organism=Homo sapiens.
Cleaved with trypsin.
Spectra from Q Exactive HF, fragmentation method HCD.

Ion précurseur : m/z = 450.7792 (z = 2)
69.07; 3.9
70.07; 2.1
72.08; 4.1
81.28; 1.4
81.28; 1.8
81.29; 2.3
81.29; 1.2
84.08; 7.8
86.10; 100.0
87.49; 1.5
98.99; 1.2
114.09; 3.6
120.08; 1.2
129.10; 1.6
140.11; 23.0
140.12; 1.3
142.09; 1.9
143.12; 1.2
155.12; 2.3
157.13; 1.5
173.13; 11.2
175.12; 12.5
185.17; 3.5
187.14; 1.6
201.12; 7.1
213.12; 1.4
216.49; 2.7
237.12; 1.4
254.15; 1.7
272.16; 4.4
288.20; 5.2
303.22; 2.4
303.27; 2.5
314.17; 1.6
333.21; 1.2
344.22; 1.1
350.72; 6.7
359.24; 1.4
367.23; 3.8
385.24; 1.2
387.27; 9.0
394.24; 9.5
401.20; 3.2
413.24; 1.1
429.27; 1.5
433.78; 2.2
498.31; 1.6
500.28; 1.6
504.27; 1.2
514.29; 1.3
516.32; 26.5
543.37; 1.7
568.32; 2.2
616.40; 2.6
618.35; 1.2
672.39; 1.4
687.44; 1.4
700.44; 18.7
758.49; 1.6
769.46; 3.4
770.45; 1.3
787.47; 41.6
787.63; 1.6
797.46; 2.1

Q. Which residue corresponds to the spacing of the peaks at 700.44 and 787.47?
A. Between the peaks lies a gap of 87.03, matching serine (S), for which the residue mass is 87.03.

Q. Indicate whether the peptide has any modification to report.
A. Yes, the peptide is modified: propionylation on K3.

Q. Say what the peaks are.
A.
- 72.08: imm. V
- 86.10: imm. L/I
- 173.13: a2
- 175.12: y1
- 201.12: b2
- 254.15: SK[Propionyl]-H2O internal
- 272.16: SK[Propionyl] internal
- 288.20: y2
- 314.17: K[Propionyl]E internal
- 350.72: y5++
- 367.23: b3-H2O
- 385.24: b3
- 387.27: y3
- 394.24: y6++
- 401.20: SK[Propionyl]E internal
- 413.24: K[Propionyl]EV internal
- 498.31: y4-H2O
- 500.28: SK[Propionyl]EV internal
- 514.29: b4
- 516.32: y4
- 700.44: y5
- 769.46: y6-H2O
- 787.47: y6

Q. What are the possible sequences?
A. ISK[Propionyl]EVIR
Match confidence: highly likely
Other contenders: nothing close

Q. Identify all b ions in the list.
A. b2, b3 and b4.

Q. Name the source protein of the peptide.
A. Enoyl-CoA delta isomerase 2 (ECI2, O75521), residues 347 to 353.

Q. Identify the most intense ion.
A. The annotation at m/z 86.10 is imm. L/I, which stands for the immonium ion of leucine or isoleucine.

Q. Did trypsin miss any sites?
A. No, none.